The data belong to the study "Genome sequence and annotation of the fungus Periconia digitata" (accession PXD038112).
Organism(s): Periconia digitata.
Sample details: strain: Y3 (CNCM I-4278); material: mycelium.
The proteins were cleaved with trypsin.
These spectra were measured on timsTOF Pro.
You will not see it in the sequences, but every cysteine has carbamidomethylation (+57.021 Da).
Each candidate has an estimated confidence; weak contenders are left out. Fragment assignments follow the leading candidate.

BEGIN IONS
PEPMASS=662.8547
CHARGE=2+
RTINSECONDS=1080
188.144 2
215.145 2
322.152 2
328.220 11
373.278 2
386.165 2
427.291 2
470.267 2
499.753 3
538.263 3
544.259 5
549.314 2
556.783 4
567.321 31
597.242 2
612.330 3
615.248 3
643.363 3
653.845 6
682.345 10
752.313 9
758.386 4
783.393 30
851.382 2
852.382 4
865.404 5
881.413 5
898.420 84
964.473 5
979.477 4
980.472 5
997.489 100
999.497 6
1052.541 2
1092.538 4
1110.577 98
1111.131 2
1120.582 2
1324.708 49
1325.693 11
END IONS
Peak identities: 470.267 -> y4 | 567.321 -> y5 +P | 682.345 -> y6 +D | 783.393 -> y7 +T | 898.420 -> y8 +D | 997.489 -> y9 +V | 1110.577 -> y10 +I | 612.330 -> y11²⁺ +I | 328.220 -> b3 +TII | 427.291 -> b4 +V | 643.363 -> b6 +DT | 758.386 -> b7 +D | 549.314 -> y5-H2O | 979.477 -> y9-H2O | 980.472 -> y9-NH3 | 653.845 -> precursor-H2O²⁺ | 1324.708 -> precursor
Best candidate: TIIVDTDPSHVK
Certainty: 0.99
Elemental formula: C58H97N15O20
Theoretical neutral mass: 1323.7034 Da
Precursor error: -6.5 ppm
Organism: Periconia digitata
Stretches of unproven order: S9-K12